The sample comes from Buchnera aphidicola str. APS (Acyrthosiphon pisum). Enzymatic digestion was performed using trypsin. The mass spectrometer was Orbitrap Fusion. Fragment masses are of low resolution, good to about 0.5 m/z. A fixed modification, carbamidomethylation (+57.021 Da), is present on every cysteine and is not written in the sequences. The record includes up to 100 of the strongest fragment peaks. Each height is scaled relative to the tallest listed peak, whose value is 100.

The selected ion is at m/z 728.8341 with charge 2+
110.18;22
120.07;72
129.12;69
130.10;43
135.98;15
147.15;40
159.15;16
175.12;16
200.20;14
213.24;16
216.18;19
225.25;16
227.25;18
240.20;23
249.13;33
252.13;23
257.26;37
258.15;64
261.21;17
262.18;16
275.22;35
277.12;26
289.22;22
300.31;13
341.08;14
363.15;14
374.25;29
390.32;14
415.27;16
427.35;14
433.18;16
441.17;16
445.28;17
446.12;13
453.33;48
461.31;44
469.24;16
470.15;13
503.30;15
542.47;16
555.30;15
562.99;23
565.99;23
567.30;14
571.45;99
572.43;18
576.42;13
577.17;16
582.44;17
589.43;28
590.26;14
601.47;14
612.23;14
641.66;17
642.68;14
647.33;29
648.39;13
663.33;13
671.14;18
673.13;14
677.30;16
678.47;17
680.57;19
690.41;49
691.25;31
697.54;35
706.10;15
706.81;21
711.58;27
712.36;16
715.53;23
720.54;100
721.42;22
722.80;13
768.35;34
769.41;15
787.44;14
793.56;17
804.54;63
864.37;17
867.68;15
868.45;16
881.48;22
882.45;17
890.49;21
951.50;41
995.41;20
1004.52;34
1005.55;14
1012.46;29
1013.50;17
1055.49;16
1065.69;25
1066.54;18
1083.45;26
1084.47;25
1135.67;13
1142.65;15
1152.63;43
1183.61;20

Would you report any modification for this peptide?
No modification to report.

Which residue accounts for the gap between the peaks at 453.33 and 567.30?
The residue mass of asparagine (N) is 114.04, which matches the gap of 113.97.

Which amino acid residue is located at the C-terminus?
K (lysine).

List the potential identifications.
  WEHNQDAMAVQK (very high, 99%)

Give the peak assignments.
147.15 (y1), 275.22 (y2), 374.25 (y3), 445.28 (y4), 576.42 (y5), 647.33 (y6), 890.49 (y8), 1004.52 (y9), 571.45 (y10²⁺), 453.33 (b3), 567.30 (b4), 881.48 (b7), 1012.46 (b8), 1083.45 (b9), 129.12 (y1-H2O), 257.26 (y2-H2O), 258.15 (y2-NH3), 427.35 (y4-H2O), 677.30 (b5-H2O), 864.37 (b7-NH3), 995.41 (b8-NH3), 110.18 (imm(H)), 648.39 (y6 13C), 1005.55 (y9 13C), 1013.50 (b8 13C)

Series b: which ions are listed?
b3, b4, b7, b8 and b9.

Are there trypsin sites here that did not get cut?
No missed sites.

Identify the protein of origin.
Transaldolase (tal, P57194), residues 282 to 293.